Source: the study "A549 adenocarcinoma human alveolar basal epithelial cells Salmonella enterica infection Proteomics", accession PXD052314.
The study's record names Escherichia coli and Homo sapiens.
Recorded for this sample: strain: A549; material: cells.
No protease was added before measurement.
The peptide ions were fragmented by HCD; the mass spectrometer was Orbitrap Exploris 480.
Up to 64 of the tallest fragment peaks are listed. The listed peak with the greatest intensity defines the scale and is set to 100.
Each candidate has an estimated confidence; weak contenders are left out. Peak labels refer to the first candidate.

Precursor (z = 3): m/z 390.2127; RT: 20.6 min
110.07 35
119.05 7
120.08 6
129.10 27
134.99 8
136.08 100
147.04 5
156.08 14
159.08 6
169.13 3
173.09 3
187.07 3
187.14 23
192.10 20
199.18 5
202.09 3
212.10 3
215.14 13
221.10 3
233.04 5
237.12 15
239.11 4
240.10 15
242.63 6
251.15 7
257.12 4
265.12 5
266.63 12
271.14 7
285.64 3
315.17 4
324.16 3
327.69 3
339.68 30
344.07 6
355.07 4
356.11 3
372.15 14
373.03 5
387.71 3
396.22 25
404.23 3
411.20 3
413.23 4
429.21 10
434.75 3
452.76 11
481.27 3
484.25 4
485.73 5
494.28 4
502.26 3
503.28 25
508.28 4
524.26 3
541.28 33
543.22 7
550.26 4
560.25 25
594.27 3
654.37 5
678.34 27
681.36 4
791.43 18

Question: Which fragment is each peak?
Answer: 156.08 (y1 +H), 257.12 (y2 +T), 413.23 (y3 +R), 541.28 (y4 +Q), 271.14 (y4++), 678.34 (y5 +H), 339.68 (y5++), 791.43 (y6 +L), 396.22 (y6++), 452.76 (y7++ +I), 503.28 (y8++ +T), 265.12 (b2 +YT), 239.11 (y2-H2O), 524.26 (y4-NH3), 387.71 (y6-NH3++), 494.28 (y8-H2O++), 237.12 (a2), 187.14 (int(TI-CO)), 215.14 (int(TI)), 251.15 (int(LH)), 110.07 (H immonium), 136.08 (Y immonium)

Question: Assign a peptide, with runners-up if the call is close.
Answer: {"YTILHQRTH": "very strong"}

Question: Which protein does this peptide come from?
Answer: DNA polymerase epsilon subunit 2 (POLE2, P56282, Homo sapiens), residues 134 to 142.

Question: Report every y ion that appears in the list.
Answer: y1, y2, y3, y4, y5, y6, y7 and y8.